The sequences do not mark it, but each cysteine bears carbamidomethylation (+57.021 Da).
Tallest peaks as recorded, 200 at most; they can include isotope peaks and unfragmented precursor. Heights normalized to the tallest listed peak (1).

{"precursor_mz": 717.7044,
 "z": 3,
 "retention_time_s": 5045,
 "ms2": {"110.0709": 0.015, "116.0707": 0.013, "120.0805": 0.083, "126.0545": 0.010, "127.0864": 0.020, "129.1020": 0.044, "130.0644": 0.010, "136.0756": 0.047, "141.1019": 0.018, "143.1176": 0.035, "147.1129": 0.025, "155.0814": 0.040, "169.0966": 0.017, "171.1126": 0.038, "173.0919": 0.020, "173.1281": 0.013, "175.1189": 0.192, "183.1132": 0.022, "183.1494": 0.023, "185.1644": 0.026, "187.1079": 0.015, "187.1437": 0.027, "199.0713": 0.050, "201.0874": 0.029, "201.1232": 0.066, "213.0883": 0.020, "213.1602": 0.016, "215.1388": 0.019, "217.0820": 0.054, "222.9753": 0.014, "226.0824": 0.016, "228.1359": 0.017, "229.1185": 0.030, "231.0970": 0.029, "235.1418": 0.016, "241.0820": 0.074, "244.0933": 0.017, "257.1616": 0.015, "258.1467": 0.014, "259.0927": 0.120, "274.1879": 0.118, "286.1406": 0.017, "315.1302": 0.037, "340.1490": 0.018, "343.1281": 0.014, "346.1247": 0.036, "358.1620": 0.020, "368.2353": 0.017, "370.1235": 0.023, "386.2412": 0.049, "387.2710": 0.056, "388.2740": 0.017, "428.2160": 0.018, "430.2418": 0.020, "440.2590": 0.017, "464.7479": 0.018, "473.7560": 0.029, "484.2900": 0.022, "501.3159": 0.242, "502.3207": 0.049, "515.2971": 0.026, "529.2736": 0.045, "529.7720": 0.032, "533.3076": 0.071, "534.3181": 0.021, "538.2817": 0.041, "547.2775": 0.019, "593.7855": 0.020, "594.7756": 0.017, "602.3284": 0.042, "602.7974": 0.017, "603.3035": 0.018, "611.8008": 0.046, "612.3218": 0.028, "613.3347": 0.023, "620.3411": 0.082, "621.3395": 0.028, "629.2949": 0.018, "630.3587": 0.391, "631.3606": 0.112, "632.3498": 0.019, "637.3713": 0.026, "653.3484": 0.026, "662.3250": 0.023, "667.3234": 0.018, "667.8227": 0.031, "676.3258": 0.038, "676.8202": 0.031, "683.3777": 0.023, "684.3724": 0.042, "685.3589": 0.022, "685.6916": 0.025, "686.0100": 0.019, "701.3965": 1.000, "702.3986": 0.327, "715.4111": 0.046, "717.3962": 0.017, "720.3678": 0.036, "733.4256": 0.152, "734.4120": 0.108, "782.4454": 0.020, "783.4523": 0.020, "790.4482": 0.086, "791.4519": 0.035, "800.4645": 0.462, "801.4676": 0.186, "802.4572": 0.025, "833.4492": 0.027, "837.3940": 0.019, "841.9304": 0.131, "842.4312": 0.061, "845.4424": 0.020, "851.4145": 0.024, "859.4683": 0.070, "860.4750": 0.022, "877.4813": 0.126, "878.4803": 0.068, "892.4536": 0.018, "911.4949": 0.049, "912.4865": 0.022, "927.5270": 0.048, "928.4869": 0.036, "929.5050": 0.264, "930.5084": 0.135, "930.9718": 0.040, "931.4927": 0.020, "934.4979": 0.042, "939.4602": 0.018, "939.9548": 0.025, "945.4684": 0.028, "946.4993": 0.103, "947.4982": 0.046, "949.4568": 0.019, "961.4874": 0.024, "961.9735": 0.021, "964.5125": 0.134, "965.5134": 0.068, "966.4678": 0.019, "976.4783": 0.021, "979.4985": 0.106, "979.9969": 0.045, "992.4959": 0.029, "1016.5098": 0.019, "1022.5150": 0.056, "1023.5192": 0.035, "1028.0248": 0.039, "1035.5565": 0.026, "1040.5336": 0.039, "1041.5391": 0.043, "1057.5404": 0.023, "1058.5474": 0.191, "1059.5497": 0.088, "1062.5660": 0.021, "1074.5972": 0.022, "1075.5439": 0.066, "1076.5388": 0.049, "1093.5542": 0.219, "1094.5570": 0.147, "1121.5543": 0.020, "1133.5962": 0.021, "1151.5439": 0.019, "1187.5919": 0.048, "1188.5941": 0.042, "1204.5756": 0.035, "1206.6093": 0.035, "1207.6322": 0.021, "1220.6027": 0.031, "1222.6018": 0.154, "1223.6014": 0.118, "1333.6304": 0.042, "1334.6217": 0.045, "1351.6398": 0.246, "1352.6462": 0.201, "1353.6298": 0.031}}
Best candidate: KGTVFSLGSSEEEVAENLVR, 0.99
Mods: none; Theoretical neutral mass: 2150.0855 Da; Precursor mass error: +2.7 ppm; Backbone bonds with an ion: 16 of 19; Protein: ubiquitinyl hydrolase 1 (TGME49_246090, A0A125YZJ4); Location: 270-289; Order not shown by the fragments: K1-V4
Fragment ions: 120.0805 = immonium F | 143.1176 = internal-LG-CO | 169.0966 = b2-NH3+ | 171.1126 = internal-LG | 173.0919 = internal-AE-CO | 173.1281 = internal-TV-CO | 175.1189 = y1+ | 183.1132 = internal-TV-H2O | 185.1644 = internal-LV-CO | 199.0713 = internal-SE-H2O | 201.0874 = internal-AE | 201.1232 = internal-TV | 213.1602 = internal-LV | 217.0820 = internal-SE | 226.0824 = internal-EN-H2O | 228.1359 = internal-NL | 229.1185 = internal-EV | 231.0970 = internal-EE-CO | 241.0820 = internal-EE-H2O | 244.0933 = internal-EN | 257.1616 = y2-NH3+ | 258.1467 = internal-GTV | 259.0927 = internal-EE | 274.1879 = y2+ | 315.1302 = internal-AEN | 340.1490 = internal-EEV-H2O | 346.1247 = internal-SEE | 358.1620 = internal-EEV | 386.2412 = b4+ | 387.2710 = y3+ | 388.2740 = y3+ M+1 | 428.2160 = internal-AENL | 430.2418 = b9-H2O++ | 473.7560 = b10-H2O++ | 484.2900 = y4-NH3+ | 501.3159 = y4+ | 502.3207 = y4+ M+1 | 515.2971 = b5-H2O+ | 533.3076 = b5+ | 538.2817 = b11-H2O++ | 547.2775 = b11++ | 602.3284 = b6-H2O+ | 602.7974 = b12-H2O++ | 603.3035 = b12-H2O++ M+1 | 611.8008 = b12++ | 613.3347 = y5-NH3+ | 620.3411 = b6+ | 621.3395 = b6+ M+1 | 630.3587 = y5+ | 631.3606 = y5+ M+1 | 667.3234 = b13-H2O++ | 676.3258 = b13++ | 683.3777 = y6-H2O+ | 684.3724 = y6-NH3+ | 701.3965 = y6+ | 702.3986 = y6+ M+1 | 715.4111 = b7-H2O+ | 733.4256 = b7+ | 782.4454 = y7-H2O+ | 783.4523 = y7-H2O+ M+1 | 790.4482 = b8+ | 791.4519 = b8+ M+1 | 800.4645 = y7+ | 801.4676 = y7+ M+1 | 859.4683 = b9-H2O+ | 860.4750 = b9-H2O+ M+1 | 877.4813 = b9+ | 878.4803 = b9+ M+1 | 911.4949 = y8-H2O+ | 912.4865 = y8-NH3+ | 929.5050 = y8+ | 930.5084 = y8+ M+1 | 939.4602 = b18++ | 939.9548 = b18++ M+1 | 946.4993 = b10-H2O+ | 947.4982 = b10-H2O+ M+1 | 964.5125 = b10+ | 965.5134 = b10+ M+1 | 1040.5336 = y9-H2O+ | 1041.5391 = y9-H2O+ M+1 | 1058.5474 = y9+ | 1059.5497 = y9+ M+1 | 1075.5439 = b11-H2O+ | 1076.5388 = b11-H2O+ M+1 | 1093.5542 = b11+ | 1094.5570 = b11+ M+1 | 1187.5919 = y10+ | 1188.5941 = y10+ M+1 | 1204.5756 = b12-H2O+ | 1222.6018 = b12+ | 1223.6014 = b12+ M+1 | 1333.6304 = b13-H2O+ | 1334.6217 = b13-NH3+ | 1351.6398 = b13+ | 1352.6462 = b13+ M+1

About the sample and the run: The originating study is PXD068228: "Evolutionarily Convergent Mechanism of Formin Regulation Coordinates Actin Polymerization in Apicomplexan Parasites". The sample is from Toxoplasma gondii ME49. Protein cleavage by trypsin. Acquisition instrument: Orbitrap Eclipse.